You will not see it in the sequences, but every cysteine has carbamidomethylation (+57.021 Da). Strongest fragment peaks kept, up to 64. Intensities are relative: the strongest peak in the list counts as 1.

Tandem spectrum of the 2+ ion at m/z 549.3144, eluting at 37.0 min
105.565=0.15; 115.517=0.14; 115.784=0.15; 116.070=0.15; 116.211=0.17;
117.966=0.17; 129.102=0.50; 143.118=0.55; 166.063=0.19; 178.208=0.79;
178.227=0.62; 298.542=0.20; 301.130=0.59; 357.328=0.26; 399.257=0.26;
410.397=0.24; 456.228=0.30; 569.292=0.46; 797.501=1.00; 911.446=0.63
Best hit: YHPK(gg)IIGR, 60%; alternatively something unlisted, 40%
Precursor neutral mass: 1096.614 Da
Peak labels: b2+ = 301.130, y6++ = 399.257, y6+ = 797.501

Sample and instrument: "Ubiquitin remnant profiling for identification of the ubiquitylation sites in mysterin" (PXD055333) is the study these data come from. Species sampled: Homo sapiens. The peptides come from proteins digested with trypsin. Mass spectrometer: Orbitrap Fusion Lumos. Fragmentation method: HCD.